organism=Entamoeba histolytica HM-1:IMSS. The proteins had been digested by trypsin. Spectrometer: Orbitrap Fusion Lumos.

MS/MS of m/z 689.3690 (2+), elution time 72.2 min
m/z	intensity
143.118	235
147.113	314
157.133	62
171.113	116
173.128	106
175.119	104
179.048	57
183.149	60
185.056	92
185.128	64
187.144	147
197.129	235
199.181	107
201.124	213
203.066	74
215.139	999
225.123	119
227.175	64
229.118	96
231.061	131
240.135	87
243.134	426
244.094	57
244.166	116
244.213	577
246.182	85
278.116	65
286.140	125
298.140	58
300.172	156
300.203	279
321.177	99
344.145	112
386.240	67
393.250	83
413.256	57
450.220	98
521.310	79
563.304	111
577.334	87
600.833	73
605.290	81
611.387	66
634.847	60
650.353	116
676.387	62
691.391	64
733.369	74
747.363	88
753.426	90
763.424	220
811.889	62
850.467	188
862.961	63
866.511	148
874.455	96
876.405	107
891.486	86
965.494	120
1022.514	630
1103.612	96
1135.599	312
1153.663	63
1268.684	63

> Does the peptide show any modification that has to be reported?
No modification to report.

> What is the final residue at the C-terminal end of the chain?
K, that is, lysine.

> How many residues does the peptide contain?
Its length is 12 residues.

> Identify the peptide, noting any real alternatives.
EIIGDSLEQFVK (99%)

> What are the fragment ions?
147.113 y1, 215.139 a2, 225.123 b2-H2O, 243.134 b2, 246.182 y2, 286.140 internal IGD, 393.250 y3, 521.310 y4, 650.353 y5, 850.467 y7, 965.494 y8, 1022.514 y9, 1135.599 y10

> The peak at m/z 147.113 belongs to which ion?
The identity of the m/z 147.113 peak is y1: the last residue (K), charge 1+.